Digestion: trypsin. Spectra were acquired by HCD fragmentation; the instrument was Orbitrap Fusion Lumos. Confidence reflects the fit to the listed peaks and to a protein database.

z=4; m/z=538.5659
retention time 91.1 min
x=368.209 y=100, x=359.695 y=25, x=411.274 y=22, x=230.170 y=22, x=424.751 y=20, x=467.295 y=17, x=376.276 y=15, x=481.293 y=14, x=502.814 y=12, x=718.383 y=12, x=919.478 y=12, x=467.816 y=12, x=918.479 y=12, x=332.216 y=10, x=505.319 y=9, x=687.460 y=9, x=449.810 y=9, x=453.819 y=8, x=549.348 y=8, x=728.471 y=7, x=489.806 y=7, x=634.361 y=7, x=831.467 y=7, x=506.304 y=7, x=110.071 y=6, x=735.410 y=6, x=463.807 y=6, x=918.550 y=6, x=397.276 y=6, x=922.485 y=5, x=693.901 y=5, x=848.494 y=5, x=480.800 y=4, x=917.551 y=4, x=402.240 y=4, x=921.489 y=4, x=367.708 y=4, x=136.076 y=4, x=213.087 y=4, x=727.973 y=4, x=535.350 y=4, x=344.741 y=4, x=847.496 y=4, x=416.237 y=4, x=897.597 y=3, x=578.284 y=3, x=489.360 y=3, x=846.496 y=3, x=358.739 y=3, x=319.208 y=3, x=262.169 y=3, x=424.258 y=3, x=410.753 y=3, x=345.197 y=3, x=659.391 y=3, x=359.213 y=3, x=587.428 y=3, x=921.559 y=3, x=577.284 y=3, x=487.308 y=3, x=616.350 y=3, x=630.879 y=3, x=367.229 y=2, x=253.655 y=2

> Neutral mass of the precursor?
Multiplying (m/z − 1.00728) by 4 gives a neutral mass of 2150.234 Da.

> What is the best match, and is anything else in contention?
(tmt)-K(tmt)PHIYYGSLEEK(tmt)
Est. probability: 0.99

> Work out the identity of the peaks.
376.276 y1; 505.319 y2; 634.361 y3; 587.428 b1; 411.274 b3++; 467.816 b4++; 549.348 b5++; 630.879 b6++; 659.391 b7++; 487.308 y2-H2O; 616.350 y3-H2O; 693.901 b8-H2O++; 110.071 imm(H); 136.076 imm(Y); 230.170 whole tag

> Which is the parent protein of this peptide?
Pre-mRNA splicing tri-snRNP complex factor PRPF4 (A0A8D1BHN8), residues 26 to 37 (not unique: other genes encoding it, 2).

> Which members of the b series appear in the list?
b1, b3, b4, b5, b6 and b7.